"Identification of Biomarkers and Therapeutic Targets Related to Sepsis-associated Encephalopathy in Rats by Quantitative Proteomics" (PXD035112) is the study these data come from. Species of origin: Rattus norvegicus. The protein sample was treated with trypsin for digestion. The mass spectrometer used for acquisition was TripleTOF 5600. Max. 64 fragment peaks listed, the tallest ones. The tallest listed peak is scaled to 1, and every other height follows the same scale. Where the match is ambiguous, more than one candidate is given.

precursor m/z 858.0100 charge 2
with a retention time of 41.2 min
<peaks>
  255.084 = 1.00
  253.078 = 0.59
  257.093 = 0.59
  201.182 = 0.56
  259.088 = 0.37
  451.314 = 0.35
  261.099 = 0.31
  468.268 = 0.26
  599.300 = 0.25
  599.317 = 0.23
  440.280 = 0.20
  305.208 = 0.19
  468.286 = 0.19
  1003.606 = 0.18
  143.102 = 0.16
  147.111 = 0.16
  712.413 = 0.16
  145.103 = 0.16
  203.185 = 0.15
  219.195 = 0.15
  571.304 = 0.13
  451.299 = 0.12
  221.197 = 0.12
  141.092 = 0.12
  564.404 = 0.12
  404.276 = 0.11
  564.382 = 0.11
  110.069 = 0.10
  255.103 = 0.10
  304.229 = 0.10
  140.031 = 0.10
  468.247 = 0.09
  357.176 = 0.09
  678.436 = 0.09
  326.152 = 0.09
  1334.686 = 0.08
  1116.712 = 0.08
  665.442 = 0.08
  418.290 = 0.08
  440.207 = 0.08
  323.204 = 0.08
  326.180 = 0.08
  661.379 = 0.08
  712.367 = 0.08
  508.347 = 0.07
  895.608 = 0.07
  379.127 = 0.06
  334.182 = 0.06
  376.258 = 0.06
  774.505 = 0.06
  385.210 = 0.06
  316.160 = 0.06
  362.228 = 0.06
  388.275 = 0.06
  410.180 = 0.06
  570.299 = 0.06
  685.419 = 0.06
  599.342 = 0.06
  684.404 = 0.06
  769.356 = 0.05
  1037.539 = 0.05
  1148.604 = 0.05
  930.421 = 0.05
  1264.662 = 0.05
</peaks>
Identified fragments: [(451.314, "y1 +K(itraq8)"), (564.404, "y2 +L"), (678.436, "y3 +N"), (1003.606, "y6 +PLD"), (1116.712, "y7 +L"), (468.268, "b1 +(itraq8)-Y"), (599.317, "b2 +M"), (712.413, "b3 +L"), (440.280, "a1"), (684.404, "a3")]
Best match: (itraq8)-YMLPLDNLK(itraq8)
How sure: secure, 98%
Molecular formula: C65[13C]14H131N17[15N]2O20S
Precursor error: +6.2 ppm
Share of listed intensity explained: 18%
Backbone bonds with an ion: 6 of 8
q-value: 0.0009
Order not shown by the fragments: P4-D6